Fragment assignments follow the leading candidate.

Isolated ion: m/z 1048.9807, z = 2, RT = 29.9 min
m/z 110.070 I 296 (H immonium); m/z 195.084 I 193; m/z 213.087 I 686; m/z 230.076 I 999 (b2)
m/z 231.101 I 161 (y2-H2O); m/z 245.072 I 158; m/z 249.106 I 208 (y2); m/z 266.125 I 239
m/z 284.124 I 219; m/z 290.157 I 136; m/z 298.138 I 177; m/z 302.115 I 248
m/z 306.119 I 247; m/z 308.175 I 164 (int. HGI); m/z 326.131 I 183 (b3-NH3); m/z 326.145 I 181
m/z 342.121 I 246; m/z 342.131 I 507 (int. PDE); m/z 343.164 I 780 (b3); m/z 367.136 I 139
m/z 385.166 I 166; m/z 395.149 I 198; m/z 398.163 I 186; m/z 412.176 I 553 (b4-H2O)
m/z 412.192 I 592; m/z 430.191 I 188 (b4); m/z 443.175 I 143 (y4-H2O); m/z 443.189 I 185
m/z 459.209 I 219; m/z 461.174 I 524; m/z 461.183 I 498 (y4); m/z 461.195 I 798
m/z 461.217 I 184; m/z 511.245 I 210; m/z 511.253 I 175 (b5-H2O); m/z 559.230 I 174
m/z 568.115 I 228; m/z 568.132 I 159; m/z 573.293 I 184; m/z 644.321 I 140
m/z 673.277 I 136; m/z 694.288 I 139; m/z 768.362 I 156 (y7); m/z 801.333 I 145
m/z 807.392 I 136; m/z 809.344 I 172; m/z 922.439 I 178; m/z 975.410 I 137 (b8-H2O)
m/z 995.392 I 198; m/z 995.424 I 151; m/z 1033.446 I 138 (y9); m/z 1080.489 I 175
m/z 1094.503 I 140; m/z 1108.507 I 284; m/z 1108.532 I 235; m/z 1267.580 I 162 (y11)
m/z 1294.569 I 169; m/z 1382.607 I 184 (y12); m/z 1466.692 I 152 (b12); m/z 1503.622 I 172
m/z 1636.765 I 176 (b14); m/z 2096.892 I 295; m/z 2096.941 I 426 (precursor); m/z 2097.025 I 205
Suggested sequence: NDLSVWDYAHQHGIPDET
Match confidence: 99%
Modifications: none; Chemical formula: C92H129N25O32; Theoretical neutral mass: 2095.9235 Da; Precursor error: +11.1 ppm; Explained intensity: 39%; From protein: Cathepsin Z (CTSZ, Q9UBR2); Position in protein: 136-153; Species: Homo sapiens; Neutral mass: 2095.947 Da; Order not fixed by the main ion series: N1-D2, V5-W6, Y8-A9, H10-Q11, G13-I14, P15-D16, E17-T18

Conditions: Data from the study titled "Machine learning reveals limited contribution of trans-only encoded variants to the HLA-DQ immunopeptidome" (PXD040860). The analysed material came from Homo sapiens. Sample conditions: run type: fraction series; strain: IHW09100; material: HLA-homozygous B lymphoblastoid cells; medium: RPMI with 15% fetal bovine serum and sodium pyruvate; extract: HLA-DQ-bound peptides (SPVL3 antibody affinity eluate); fraction: RP-HPLC fraction 22. Enzyme: none (no digestion step). The peptides were measured on TripleTOF 5600.